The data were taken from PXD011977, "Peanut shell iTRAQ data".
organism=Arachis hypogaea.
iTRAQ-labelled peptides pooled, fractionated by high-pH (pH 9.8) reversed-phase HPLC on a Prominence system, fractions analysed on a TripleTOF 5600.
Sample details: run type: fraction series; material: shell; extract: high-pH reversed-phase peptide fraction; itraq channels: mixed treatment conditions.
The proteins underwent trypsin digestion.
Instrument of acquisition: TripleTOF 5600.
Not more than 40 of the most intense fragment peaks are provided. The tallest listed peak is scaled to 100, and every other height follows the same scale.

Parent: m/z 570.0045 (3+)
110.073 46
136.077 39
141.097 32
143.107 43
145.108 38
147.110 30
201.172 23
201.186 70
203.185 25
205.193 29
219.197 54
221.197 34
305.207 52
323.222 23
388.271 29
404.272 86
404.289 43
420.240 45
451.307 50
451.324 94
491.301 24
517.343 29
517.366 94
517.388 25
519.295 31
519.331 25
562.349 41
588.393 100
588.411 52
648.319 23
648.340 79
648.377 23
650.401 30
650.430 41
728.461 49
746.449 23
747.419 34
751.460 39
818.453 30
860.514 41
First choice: (+304.21)-VLAASNPTAQK(+304.21)
Reliability: secure, 99%
Measured neutral mass: 1706.992 Da
Order taken from the database: A4-N6, A9-Q10
Peak identities:
404.289,b1
451.324,y1
517.366,b2
562.349,y2-NH3
588.393,b3
650.401,y3
728.461,b5-H2O
751.460,y4
860.514,b6